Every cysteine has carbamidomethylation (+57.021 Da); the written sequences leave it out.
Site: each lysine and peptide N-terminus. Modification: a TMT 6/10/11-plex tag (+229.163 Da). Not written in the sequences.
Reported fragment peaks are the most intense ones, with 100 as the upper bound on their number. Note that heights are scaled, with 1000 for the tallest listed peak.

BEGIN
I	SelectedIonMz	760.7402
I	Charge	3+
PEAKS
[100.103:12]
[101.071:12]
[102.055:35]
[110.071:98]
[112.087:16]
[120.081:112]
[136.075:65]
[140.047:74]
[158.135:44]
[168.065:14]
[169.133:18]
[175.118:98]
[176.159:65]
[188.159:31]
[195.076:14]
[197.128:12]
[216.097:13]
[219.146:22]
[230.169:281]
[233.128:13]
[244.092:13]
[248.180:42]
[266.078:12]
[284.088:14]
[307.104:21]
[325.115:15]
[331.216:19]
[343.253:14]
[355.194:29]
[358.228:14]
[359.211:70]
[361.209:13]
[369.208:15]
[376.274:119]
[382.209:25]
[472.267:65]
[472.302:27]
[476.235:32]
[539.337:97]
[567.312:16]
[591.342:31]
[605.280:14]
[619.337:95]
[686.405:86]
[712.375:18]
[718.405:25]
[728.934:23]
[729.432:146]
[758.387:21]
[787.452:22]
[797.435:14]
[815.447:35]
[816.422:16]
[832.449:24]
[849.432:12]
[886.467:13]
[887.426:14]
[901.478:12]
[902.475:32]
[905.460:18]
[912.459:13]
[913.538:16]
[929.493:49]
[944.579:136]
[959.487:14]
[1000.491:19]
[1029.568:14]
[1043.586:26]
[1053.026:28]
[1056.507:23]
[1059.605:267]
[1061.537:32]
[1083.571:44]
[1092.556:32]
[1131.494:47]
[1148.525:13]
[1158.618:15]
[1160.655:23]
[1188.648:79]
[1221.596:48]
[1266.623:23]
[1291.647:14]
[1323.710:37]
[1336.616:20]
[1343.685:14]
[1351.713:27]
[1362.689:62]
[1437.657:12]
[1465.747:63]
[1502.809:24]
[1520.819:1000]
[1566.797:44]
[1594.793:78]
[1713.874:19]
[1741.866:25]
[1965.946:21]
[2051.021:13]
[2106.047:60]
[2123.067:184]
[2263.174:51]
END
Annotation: immonium E = 102.055; immonium F = 120.081; immonium Y = 136.075; tag ion = 230.169; a1 = 331.216; b1 = 359.211; y1 = 376.274; y2 = 539.337; y3 = 686.405; y4-H2O = 797.435; y4 = 815.447; y5-NH3 = 912.459; y5 = 929.493; b4 = 944.579; b5 = 1059.605; y6 = 1092.556; a6 = 1160.655; b6 = 1188.648; y7 = 1221.596; a7 = 1323.710; y8 = 1336.616; b7 = 1351.713; b8 = 1465.747; a9 = 1566.797; b9 = 1594.793; a10 = 1713.874; b10 = 1741.866
Plausible peptides:
1) EIKDDEYNEFYK: almost certain, 99%
PTMs: only the fixed ones
Elemental formula: C96[13C]12H161N18[15N]3O32
Calculated monoisotopic mass: 2279.1930 Da
Error: +2.5 ppm
Backbone bonds with an ion: 9 of 11
From protein: Histidine kinase/HSP90-like ATPase domain-containing protein (NEMVEDRAFT_v1g181671, A7RT97)
Precursor neutral mass: 2279.199 Da
Order not fixed by the main ion series: I2-D4

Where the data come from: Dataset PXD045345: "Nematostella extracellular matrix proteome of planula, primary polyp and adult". Sample source (organism): Nematostella vectensis. The digesting enzyme was trypsin. Recorded on Q Exactive.